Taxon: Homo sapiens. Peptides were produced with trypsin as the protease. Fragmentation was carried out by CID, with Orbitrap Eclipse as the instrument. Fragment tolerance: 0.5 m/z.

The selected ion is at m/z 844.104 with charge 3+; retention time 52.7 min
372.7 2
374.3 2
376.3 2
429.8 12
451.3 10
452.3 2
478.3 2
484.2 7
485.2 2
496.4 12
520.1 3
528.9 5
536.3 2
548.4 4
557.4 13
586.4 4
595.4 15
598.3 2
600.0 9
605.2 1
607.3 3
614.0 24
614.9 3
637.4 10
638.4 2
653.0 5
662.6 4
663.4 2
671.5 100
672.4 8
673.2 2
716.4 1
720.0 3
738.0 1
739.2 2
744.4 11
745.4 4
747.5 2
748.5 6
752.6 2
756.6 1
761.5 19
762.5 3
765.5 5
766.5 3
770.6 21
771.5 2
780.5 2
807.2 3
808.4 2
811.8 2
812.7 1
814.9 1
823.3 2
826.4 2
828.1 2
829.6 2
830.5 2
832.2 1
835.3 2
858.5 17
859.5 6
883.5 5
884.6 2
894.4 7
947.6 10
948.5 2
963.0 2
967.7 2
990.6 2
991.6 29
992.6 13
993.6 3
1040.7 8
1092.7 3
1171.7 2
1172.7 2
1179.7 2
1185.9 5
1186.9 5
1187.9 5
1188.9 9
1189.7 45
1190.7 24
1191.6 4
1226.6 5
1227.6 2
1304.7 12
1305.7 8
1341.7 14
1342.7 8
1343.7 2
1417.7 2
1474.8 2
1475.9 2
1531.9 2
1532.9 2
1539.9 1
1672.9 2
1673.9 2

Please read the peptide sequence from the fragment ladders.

The neutral mass is 2529.290 Da for the 3+ precursor at m/z 844.104.

Start at 19.018 (water plus a proton) and follow the y series from the C-terminus:
y1 451.3: +432.3 = K(+304.21)
y2 637.4: +186.1 = W
y3 765.5: +128.1 = Q
y5 991.6: +226.1 = a mass that would fit E + P, or L/I + L/I
y6 1092.7: +101.1 = T
y7 1189.7: +97.0 = P
y8 1304.7: +115.0 = D
y9 1417.7: +113.0 = L/I
y10 1474.8: +57.1 = G
y12 1672.9: +198.1 = a mass that would fit P + T, or V + V
Remainder from the last y ion to MH+: 857.4 = a gap (residues unknown)

b fragments, read from the N-terminus, starting with one proton (1.007):
b2 536.3: +535.3 = a mass that would fit A + C(+57.02), after taking off the terminal +304.21
b3 607.3: +71.0 = A
b4 744.4: +137.1 = H
b5 858.5: +114.1 = N
b ion 1226.6: +368.1 = a gap (residues unknown)
b ion 1341.7: +115.1 = D

What the steps support is <535.3>AHN<198.1>GLDPT<226.1>QWK(+304.21); they leave the rest open. Each L may be isoleucine.

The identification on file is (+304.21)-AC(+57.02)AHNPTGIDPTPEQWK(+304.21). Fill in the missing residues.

535.3: (+304.21)-AC(+57.02), 535.275 by calculation
198.1: PT, 198.100 by calculation
226.1: PE, 226.095 by calculation
The peptide's calculated mass is 2529.293 Da.

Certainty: near certain, 99%
Fragment annotation: b10^2 = 671.5; y7 = 1189.7; y5 = 991.6; y7 iso1 = 1190.7; b9^2 = 614.0; b12^2 = 770.6; b12-H2O^2 = 761.5; b5 = 858.5; y7^2 = 595.4; b10 = 1341.7; b8^2 = 557.4; y5 iso1 = 992.6; y8 = 1304.7; y5^2 = 496.4; b5^2 = 429.8; b4 = 744.4; y2 = 637.4; b15^2 = 947.6; y1 = 451.3; b10 iso1 = 1342.7; y8 iso1 = 1305.7; b16^2 = 1040.7; y3-NH3 = 748.5; b5 iso1 = 859.5; y8^2 = 653.0; y3 = 765.5; b9 = 1226.6; b7^2 = 528.9; b14^2 = 883.5; b8-H2O^2 = 548.4; b4 iso1 = 745.4; b3 = 607.3; b11^2 = 720.0; y3 iso1 = 766.5; y6 = 1092.7; y2 iso1 = 638.4; y12 = 1672.9; y7-H2O = 1171.7; y9 = 1417.7; b4^2 = 372.7; y3-H2O = 747.5; b9 iso1 = 1227.6; b2 = 536.3; y10 = 1474.8; y7-H2O iso1 = 1172.7; y12 iso1 = 1673.9; y1 iso1 = 452.3; y10 iso1 = 1475.9